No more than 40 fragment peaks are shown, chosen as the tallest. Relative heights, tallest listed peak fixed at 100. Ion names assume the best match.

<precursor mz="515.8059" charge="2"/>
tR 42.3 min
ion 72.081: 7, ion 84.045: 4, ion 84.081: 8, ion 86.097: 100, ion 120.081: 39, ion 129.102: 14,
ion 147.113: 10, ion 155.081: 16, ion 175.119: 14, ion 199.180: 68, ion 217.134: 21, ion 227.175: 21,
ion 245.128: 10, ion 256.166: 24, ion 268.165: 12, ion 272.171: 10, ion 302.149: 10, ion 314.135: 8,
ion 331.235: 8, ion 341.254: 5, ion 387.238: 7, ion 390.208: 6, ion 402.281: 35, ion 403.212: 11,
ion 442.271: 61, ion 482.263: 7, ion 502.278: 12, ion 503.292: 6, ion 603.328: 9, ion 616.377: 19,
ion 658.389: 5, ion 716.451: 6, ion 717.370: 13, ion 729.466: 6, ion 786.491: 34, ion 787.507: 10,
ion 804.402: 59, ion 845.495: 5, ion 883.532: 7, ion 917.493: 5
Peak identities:
147.113	y1
402.281	y3
616.377	y5
729.466	y6
883.532	y8
442.271	y8++
245.128	b2
302.149	b3
129.102	y1-H2O
217.134	a2
155.081	internal PG
268.165	internal PGL
482.263	internal PGLVD
72.081	immonium V
84.081	immonium K-NH3
86.097	immonium L/I
120.081	immonium F
Top hit: FPGLVDVRK - 0.99
Explained intensity: 52%
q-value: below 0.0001
Protein: Hypermethylated in cancer 2 protein (Hic2, Q9JLZ6)
Position in protein: 175-183
Protein's organism: Mus musculus
Neutral mass: 1029.597 Da

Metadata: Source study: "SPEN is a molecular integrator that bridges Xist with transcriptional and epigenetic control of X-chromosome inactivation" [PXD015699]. Material from Mus musculus was analysed. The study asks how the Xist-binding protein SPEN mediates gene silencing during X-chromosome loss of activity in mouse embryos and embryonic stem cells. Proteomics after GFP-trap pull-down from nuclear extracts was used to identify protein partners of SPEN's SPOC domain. Sample conditions: material: nuclear extract; extract: GFP-trap immunoprecipitate. Protein digestion was performed with trypsin. Instrument = Q Exactive HF-X; fragmentation = HCD.